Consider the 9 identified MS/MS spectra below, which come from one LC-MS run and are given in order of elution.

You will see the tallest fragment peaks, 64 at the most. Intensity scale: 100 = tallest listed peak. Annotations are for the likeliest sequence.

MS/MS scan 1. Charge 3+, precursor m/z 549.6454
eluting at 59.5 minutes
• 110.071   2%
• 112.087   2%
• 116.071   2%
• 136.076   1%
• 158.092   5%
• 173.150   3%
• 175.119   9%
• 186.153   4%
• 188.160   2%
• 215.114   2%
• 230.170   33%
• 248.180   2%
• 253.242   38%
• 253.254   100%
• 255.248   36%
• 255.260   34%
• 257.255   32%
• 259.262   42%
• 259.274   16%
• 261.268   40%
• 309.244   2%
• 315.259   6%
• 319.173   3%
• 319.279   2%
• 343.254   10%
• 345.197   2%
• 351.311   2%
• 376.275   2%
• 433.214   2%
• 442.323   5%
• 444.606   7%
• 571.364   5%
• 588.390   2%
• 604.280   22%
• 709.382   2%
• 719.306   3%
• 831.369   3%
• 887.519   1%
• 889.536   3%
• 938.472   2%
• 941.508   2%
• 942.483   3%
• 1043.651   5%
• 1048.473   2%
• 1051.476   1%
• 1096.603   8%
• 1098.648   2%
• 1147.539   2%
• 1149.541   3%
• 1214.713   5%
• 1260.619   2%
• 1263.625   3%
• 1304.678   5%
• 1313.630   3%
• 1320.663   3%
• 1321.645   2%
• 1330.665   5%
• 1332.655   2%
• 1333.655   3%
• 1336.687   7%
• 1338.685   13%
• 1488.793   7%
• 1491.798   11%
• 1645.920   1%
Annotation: 112.087: imm R-NH3; 158.092: y1-NH3; 175.119: y1; 215.114: y2-NH3; 230.170: intact tag; 315.259: a1; 319.173: y3; 343.254: b1; 433.214: y4; 442.323: b2; 571.364: b3; 604.280: y6; 719.306: y7; 1043.651: b5; 1214.713: b7; 1304.678: y10
ID: [TMT6plex]-LVEK[TMT6plex]DGNNSGR (probable)

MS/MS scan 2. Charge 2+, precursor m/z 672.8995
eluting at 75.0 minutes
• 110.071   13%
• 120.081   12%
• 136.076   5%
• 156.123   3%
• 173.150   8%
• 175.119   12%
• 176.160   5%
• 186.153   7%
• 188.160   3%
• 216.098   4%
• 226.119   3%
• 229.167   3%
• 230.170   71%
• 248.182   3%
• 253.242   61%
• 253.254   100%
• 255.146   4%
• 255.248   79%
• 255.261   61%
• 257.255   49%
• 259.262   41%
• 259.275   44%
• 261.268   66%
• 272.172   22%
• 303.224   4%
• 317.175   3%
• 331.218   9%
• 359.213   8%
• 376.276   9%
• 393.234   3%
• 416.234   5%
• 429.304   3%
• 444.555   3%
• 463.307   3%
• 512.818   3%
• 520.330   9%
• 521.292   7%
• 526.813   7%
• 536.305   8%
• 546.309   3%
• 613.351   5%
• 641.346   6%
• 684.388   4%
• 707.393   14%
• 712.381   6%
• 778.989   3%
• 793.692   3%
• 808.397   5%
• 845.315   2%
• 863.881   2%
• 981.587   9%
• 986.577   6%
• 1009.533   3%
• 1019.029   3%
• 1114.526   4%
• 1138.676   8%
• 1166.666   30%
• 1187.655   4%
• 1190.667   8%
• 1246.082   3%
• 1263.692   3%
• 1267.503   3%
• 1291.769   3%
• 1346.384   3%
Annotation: 230.170: intact tag; 331.218: a1; 359.213: b1; 376.276: y1; 416.234: b2; 463.307: y2; 520.330: y3; 613.351: a4; 641.346: b4; 684.388: a5; 712.381: b5; 986.577: y8
ID: [TMT6plex]-EGPQALGSK[TMT6plex] (probable)

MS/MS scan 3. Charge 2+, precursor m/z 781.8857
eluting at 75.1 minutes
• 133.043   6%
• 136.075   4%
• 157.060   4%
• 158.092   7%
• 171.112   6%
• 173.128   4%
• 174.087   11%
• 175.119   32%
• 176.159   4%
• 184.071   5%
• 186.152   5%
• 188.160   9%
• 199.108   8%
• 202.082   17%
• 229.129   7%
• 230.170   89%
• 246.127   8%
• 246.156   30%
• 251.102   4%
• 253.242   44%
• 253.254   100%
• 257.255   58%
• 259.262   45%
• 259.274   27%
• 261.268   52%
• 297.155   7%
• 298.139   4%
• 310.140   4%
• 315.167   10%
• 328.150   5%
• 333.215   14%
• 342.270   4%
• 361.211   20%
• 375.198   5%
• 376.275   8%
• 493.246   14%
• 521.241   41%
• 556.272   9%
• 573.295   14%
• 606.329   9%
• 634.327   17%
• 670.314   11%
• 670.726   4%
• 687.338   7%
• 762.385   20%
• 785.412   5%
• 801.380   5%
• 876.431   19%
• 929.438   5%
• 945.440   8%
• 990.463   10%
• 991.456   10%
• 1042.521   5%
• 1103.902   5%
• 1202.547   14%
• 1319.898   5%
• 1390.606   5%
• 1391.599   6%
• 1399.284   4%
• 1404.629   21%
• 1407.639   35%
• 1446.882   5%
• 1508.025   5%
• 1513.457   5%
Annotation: 133.043: imm C(cam); 158.092: y1-NH3; 175.119: y1; 229.129: y2-NH3; 230.170: intact tag; 246.156: y2; 310.140: internal-PTE-H2O; 328.150: internal-PTE; 333.215: a1; 361.211: b1; 375.198: y3; 493.246: a2; 521.241: b2; 556.272: y5-NH3; 573.295: y5; 606.329: a3; 634.327: b3; 670.314: y6-NH3; 687.338: y6; 762.385: b4; 801.380: y7; 876.431: b5; 929.438: y8; 990.463: b6; 1042.521: y9; 1202.547: y10
ID: [TMT6plex]-MC[Carbamidomethyl]IQNNPTEAR (confident)

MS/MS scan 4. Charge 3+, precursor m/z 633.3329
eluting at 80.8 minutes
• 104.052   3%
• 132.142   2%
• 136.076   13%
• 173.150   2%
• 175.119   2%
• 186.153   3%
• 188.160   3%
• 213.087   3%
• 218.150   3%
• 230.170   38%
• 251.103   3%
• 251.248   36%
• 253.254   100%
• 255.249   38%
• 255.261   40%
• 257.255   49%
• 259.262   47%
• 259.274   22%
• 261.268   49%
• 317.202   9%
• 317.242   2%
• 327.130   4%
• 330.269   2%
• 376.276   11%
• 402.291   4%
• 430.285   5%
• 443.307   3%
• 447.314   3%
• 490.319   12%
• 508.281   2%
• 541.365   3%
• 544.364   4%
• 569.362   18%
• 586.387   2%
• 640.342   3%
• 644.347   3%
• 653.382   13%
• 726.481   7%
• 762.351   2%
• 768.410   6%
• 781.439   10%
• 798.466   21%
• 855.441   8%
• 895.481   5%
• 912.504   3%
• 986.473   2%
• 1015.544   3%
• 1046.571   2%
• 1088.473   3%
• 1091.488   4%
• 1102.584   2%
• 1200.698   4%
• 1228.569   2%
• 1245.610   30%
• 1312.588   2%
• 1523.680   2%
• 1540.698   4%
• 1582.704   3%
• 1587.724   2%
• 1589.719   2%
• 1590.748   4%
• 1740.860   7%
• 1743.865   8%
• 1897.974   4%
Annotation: 104.052: imm M; 136.076: imm Y; 230.170: intact tag; 317.202: b1; 327.130: internal-PDN; 376.276: y1; 402.291: a2; 430.285: b2; 490.319: y2; 569.362: b3-NH3; 586.387: b3; 653.382: y3; 768.410: y4; 781.439: b5-NH3; 798.466: b5; 855.441: y5; 895.481: b6-NH3; 912.504: b6; 986.473: y6; 1245.610: b9; 1897.974: precursor
ID: [TMT6plex]-SIRPDNMSDYNK[TMT6plex] (confident)

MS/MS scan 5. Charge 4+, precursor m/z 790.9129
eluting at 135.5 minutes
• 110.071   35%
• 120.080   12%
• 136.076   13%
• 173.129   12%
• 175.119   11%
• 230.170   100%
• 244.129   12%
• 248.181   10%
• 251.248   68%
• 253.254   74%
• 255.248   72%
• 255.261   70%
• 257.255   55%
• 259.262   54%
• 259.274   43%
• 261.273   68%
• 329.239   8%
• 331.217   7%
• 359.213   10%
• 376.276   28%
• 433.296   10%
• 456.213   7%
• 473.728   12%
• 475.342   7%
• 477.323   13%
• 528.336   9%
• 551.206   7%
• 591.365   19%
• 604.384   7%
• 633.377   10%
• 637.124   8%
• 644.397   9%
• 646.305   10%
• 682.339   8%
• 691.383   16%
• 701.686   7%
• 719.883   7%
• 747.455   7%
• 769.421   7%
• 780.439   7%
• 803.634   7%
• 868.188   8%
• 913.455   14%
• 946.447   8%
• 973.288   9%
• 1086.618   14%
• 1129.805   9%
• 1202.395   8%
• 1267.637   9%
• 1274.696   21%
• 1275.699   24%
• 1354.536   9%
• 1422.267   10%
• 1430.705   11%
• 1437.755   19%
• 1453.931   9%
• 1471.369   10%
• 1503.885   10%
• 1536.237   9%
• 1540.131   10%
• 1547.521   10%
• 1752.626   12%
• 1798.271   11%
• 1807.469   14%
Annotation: 136.076: imm Y; 230.170: intact tag; 329.239: b1; 376.276: y1; 477.323: y2; 591.365: y3; 913.455: b12^2; 1274.696: b8; 1275.699: b8 iso1; 1437.755: b9
ID: [TMT6plex]-VDK[TMT6plex]SDVGDYVC[Carbamidomethyl]EATDGTVTVNTK[TMT6plex] (probable)

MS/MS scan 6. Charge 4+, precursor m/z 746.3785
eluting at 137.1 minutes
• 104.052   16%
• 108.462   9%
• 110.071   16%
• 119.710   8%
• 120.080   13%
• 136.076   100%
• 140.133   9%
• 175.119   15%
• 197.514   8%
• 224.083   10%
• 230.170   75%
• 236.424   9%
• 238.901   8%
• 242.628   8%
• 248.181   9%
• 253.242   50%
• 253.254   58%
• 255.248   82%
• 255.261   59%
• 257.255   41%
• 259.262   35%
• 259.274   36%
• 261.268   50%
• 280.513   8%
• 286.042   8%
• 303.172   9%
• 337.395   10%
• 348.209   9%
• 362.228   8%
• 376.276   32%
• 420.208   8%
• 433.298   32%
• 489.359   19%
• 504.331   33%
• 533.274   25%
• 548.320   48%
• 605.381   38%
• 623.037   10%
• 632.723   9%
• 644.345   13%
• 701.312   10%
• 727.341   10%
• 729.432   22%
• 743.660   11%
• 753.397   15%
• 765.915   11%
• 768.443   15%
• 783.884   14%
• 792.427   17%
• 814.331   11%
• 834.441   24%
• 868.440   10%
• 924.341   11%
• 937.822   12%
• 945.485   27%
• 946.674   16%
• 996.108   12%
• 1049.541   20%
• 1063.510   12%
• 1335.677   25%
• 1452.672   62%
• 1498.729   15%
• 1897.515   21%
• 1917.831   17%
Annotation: 104.052: imm M; 136.076: imm Y; 230.170: intact tag; 376.276: y1; 433.298: y2; 504.331: y3; 533.274: b3; 605.381: y4; 765.915: y11^2; 768.443: y5; 1452.672: b11
ID: [TMT6plex]-TSDTRPYDAESIMQYNLYTAGK[TMT6plex] (probable)

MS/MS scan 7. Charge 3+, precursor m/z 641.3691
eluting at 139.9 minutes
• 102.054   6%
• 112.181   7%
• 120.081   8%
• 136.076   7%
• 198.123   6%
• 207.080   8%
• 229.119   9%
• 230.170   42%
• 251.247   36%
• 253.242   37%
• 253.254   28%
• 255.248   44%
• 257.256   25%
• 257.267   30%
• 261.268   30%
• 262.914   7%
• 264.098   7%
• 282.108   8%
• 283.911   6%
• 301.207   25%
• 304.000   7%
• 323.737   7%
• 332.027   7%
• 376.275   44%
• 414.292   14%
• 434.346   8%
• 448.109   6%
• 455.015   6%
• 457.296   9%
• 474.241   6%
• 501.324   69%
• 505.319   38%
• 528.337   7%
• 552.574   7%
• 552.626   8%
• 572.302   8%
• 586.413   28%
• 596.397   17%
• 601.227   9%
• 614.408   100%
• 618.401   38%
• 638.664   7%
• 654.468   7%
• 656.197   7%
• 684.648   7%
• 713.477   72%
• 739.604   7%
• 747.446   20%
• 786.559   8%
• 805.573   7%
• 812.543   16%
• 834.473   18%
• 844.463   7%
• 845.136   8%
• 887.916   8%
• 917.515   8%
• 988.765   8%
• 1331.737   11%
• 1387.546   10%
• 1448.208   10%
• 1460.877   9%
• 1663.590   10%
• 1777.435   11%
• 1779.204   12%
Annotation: 102.054: imm E; 229.119: internal-VE; 230.170: intact tag; 301.207: b1; 376.275: y1; 414.292: b2; 501.324: b3; 505.319: y2; 586.413: a4; 596.397: b4-H2O; 614.408: b4; 618.401: y3; 713.477: b5; 747.446: y4; 812.543: b6; 834.473: y5; 917.515: y6-CH4SO
ID: [TMT6plex]-AISIVVEM[Oxidation]SELEK[TMT6plex] (confident)

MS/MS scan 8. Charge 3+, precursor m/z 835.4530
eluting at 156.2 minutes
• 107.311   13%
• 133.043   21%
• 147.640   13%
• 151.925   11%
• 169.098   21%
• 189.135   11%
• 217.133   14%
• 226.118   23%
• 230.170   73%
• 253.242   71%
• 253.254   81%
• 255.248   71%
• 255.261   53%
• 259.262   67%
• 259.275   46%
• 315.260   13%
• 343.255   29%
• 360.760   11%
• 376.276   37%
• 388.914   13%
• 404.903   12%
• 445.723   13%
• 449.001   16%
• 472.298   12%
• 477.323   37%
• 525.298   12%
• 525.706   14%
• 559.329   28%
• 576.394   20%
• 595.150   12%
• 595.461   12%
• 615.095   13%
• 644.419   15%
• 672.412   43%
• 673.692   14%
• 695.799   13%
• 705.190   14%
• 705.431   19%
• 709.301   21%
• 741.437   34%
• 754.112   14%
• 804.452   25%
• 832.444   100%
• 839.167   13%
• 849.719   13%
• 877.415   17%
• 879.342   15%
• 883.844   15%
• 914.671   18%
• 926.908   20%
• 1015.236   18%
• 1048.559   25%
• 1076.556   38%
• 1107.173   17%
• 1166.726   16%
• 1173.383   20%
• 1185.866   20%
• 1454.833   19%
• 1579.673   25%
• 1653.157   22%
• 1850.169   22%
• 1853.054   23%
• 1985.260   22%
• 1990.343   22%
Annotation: 133.043: imm C(cam); 226.118: internal-PAG; 230.170: intact tag; 315.260: a1; 343.255: b1; 376.276: y1; 472.298: b2; 477.323: y2; 559.329: b3; 576.394: y3; 644.419: a4; 672.412: b4; 705.431: y4; 804.452: a5; 832.444: b5; 1076.556: b7
ID: [TMT6plex]-IESLC[Carbamidomethyl]PFPAGEIQQEVTK[TMT6plex] (confident)

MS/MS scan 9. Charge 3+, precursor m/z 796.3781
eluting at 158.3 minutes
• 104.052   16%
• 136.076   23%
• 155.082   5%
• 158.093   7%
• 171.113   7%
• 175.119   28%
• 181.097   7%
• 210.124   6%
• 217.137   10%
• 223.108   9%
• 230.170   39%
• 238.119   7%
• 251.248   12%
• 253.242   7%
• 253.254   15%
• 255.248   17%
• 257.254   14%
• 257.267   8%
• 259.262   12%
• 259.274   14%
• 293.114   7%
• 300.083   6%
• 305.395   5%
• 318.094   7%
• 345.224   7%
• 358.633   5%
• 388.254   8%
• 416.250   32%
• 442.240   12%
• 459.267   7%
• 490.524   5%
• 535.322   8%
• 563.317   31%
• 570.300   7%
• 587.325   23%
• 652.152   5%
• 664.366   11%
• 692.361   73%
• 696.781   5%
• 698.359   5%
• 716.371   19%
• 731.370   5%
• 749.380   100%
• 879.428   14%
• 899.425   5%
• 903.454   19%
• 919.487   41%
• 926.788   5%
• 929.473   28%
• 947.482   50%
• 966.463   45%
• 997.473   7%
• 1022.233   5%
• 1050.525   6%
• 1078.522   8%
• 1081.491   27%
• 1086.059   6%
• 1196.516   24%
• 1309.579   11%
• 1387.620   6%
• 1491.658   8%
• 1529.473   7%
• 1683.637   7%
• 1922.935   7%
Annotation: 104.052: imm M; 136.076: imm Y; 155.082: internal-GP; 158.093: y1-NH3; 171.113: internal-GI; 175.119: y1; 230.170: intact tag; 293.114: internal-YE; 300.083: internal-DDS-H2O; 318.094: internal-DDS; 345.224: y3; 388.254: a1; 416.250: b1; 442.240: y4-NH3; 459.267: y4; 535.322: a2; 563.317: b2; 570.300: y5-NH3; 587.325: y5; 664.366: a3; 692.361: b3; 698.359: y6-H2O; 716.371: y6; 731.370: b4-H2O; 749.380: b4; 879.428: y7; 919.487: a6; 929.473: b6-H2O; 947.482: b6; 966.463: y8; 1050.525: a7; 1078.522: b7; 1081.491: y9; 1196.516: y10
ID: [TMT6plex]-WFEGPTMIDDSYEQNGIR (confident)

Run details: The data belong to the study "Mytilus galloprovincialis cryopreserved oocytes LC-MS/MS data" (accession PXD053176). Sample from Mytilus galloprovincialis. The study tests how two cryoprotectants, dimethyl sulfoxide and ethylene glycol, affect Mediterranean mussel oocytes, either alone with flash freezing or followed by monitored slow freezing, against seawater controls. Oocytes from four females were split into five treatments. The 20 samples were TMT-labelled and pooled, so each run holds a mix of conditions. Sample conditions: material: oocytes; multiplexed conditions: seawater control, DMSO 1.5 M, ethylene glycol 1.5 M, each cryoprotectant with flash freezing or monitored slow freezing; fraction: 4. Digest: trypsin. Run on LTQ Orbitrap Elite.